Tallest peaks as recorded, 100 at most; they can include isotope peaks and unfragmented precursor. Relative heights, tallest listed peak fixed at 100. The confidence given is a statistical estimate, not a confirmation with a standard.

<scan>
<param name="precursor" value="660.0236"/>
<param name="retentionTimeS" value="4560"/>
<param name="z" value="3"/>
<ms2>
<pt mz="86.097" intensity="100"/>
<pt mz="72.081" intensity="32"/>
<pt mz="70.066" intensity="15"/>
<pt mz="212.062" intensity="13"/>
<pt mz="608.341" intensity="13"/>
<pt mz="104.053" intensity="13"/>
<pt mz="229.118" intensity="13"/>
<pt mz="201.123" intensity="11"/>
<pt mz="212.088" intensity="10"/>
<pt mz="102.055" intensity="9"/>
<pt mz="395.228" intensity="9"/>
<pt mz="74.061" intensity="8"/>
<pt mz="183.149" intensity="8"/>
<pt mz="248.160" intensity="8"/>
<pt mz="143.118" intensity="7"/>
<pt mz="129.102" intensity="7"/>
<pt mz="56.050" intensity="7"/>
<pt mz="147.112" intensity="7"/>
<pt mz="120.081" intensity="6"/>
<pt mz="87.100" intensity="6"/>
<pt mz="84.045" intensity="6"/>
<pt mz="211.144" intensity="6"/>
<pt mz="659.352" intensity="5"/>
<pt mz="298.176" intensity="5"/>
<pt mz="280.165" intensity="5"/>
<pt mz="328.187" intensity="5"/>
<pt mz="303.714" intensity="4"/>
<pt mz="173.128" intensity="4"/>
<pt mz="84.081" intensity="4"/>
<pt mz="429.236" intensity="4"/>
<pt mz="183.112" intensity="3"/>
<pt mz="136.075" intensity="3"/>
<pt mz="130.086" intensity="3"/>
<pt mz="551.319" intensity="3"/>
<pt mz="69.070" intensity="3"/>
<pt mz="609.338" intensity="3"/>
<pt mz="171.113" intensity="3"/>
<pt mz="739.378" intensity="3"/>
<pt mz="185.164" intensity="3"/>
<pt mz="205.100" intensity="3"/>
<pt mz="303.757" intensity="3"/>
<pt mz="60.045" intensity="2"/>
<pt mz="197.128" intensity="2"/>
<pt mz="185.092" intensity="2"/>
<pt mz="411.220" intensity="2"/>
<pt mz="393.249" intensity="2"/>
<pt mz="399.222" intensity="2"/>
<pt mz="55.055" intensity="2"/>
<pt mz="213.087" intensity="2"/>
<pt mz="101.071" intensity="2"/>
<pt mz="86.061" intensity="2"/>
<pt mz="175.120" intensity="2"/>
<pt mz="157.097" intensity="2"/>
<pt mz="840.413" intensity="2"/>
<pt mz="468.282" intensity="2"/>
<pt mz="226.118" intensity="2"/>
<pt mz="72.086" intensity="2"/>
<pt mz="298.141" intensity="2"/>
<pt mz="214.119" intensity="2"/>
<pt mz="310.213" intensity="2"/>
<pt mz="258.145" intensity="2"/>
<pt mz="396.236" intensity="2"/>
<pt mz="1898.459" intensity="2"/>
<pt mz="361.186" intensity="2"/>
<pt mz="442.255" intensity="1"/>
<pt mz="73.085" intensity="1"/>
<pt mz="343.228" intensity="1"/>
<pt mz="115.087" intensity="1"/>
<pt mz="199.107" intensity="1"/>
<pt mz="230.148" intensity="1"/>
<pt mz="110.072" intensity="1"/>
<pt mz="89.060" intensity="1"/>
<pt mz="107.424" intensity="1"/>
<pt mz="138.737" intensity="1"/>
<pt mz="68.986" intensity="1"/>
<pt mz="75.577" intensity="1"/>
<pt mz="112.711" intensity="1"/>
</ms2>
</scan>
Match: LDVTPLSLGIETMGGVFTK - secure
Modified residues: none
Theoretical neutral mass: 1977.0493 Da
Bond coverage: 9 of 18
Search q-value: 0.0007
From protein: Chaperone protein DnaK (dnaK, A0ABN9YJH5)
Species: Fructobacillus tropaeoli
Measured neutral mass: 1977.049 Da
Annotation:
ion	m/z
immonium S	60.045
immonium P	70.066
immonium V	72.081
immonium V iso1	73.085
y1++	74.061
immonium E-H2O	84.045
immonium K-NH3	84.081
immonium L/I	86.097
immonium L/I iso1	87.100
immonium E	102.055
immonium M	104.053
immonium F	120.081
y1-H2O	129.102
y1-NH3	130.086
internal LG-CO	143.118
y1	147.112
internal GV	157.097
internal LG	171.113
internal PL-CO	183.149
internal TP	199.107
a2	201.123
internal PL	211.144
internal GGV	214.119
b2	229.118
y2-H2O	230.148
y2	248.160
internal SLG	258.145
internal VTP-H2O	280.165
internal VTP	298.176
b3	328.187
y7-H2O++	361.186
y3	395.228
internal TPLS	399.222
b4-H2O	411.220
b4	429.236
internal PLSLG	468.282
y5	551.319
y6	608.341
y7	739.378

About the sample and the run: Sample: Fructobacillus tropaeoli. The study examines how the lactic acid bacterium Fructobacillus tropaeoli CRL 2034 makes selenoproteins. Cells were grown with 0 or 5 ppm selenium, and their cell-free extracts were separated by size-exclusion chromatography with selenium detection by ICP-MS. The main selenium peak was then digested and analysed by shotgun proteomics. Peptides were produced with trypsin as the protease. Fragmentation was carried out by HCD, with Q Exactive HF as the instrument.